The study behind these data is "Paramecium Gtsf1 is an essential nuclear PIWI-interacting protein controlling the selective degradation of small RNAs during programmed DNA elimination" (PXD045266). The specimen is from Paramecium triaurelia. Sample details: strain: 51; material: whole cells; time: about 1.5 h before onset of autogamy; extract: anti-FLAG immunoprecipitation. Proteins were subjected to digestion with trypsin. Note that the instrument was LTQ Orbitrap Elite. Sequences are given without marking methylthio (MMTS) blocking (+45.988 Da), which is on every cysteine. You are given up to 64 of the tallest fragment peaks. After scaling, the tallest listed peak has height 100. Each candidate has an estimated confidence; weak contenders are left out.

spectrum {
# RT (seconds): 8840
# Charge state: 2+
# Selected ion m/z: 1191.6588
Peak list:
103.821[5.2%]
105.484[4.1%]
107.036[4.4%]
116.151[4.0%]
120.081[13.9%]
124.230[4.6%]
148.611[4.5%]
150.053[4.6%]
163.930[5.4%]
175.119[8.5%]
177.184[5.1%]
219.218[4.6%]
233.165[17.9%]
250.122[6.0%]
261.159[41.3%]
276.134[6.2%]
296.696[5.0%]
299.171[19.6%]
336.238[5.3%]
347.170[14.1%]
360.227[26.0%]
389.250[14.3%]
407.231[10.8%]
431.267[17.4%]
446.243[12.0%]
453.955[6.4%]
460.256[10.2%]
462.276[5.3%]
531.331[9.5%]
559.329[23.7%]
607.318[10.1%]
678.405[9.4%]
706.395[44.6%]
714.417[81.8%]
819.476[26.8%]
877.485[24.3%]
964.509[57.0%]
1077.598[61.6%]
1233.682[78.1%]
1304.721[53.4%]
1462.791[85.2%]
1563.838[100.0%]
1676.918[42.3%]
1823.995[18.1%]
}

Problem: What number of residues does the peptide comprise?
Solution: Residue count: 22.

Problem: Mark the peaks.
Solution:
175.119	y1
389.250	y3
714.417	y6
877.485	y7
964.509	y8
1077.598	y9
1233.682	y11
1304.721	y12
1462.791	y14
1563.838	y15
1676.918	y16
1823.995	y17
261.159	b2
360.227	b3
431.267	b4
559.329	b5
706.395	b6
819.476	b7
233.165	a2
531.331	a5
276.134	internal-QF
299.171	internal-VAQ
347.170	internal-AQF
446.243	internal-VAQF
460.256	internal-AQFI
120.081	F immonium

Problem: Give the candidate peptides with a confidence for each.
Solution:
* FIVAQFITGTAGVISYPLDTIR | 99%

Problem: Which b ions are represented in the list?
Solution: b2, b3, b4, b5, b6 and b7.

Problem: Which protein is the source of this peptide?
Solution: ADP/ATP translocase (POCTA_138.1.T1440037, A0A8S1Y385, Paramecium octaurelia), residues 211 to 232 (not unique: other genes encoding it, 3).